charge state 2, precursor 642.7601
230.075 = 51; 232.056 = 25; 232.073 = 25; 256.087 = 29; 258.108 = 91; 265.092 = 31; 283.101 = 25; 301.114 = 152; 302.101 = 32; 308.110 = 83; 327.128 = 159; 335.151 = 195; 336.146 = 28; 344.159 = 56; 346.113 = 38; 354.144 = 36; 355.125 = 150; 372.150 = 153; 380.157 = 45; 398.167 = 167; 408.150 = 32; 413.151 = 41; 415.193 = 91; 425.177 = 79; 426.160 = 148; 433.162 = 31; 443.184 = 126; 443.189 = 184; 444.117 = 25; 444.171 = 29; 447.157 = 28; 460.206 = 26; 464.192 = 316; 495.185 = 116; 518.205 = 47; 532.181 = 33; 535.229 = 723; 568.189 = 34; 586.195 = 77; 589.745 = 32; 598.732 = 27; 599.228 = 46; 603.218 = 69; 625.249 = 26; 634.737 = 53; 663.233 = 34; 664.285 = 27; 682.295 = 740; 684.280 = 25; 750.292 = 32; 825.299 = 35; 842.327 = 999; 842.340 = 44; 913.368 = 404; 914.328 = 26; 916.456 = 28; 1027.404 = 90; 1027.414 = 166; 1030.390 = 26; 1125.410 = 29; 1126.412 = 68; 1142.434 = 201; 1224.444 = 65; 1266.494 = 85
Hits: {"AADNAC(cam)FAEC(cam)R": "confident"}
Calculated mass: 1283.5023 Da | Mass error: +2.6 ppm | Share of listed intensity explained: 74% | Cleavages seen: 8 of 10 | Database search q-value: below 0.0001 | Source protein: Glycosyltransferase (CCNA_01066, A0A0H3C6E6) | Protein positions: 121-131 | Organism: Caulobacter vibrioides
Identified fragments: {"230.08": "internal DN", "232.07": "internal AC(cam)", "258.11": "b3", "301.11": "internal ADN", "335.15": "y2", "344.16": "a4", "354.14": "b4-18", "355.13": "b4-17", "372.15": "b4", "413.15": "y6-17^2", "415.19": "a5", "425.18": "b5-18", "426.16": "b5-17", "443.19": "b5", "464.19": "y3", "518.21": "y4-17", "535.23": "y4", "586.20": "b6-17", "598.73": "y10-17^2", "603.22": "b6", "664.29": "y5-18", "682.30": "y5", "750.29": "b7", "825.30": "y6-17", "842.33": "y6", "913.37": "y7", "1027.40": "y8", "1125.41": "y9-17", "1142.43": "y9"}

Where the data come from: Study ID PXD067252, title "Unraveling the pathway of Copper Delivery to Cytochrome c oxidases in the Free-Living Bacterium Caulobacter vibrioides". Sample species: Caulobacter vibrioides NA1000. Conditions of this sample: strain: NA1000; material: whole cells. For digestion, trypsin was used. Instrument = timsTOF Pro.